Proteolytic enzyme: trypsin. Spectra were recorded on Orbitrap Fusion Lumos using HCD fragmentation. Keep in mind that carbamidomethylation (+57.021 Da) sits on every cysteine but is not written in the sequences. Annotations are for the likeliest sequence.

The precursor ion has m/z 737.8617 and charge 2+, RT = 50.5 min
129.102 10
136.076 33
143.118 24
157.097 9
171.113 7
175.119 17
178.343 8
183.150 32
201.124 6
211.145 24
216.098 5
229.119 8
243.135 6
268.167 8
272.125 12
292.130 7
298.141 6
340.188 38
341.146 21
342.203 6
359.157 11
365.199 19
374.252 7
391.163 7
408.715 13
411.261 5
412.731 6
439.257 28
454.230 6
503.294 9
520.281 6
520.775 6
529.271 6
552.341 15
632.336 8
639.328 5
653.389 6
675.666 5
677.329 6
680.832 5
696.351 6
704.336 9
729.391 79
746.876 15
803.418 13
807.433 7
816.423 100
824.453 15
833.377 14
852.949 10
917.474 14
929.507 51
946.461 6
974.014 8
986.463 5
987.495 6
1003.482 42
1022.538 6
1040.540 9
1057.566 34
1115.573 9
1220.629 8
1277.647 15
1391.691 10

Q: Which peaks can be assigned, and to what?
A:
a1+ 129.102
b1+ 157.097
y1+ 175.119
b2+ 272.125
b3-H2O+ 341.146
b3+ 359.157
b4-H2O+ 454.230
y6+ 704.336
y7+ 833.377
y8+ 946.461
y9+ 1003.482

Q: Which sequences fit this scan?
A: (carb)-LDSIGLENTEANR, probability 0.85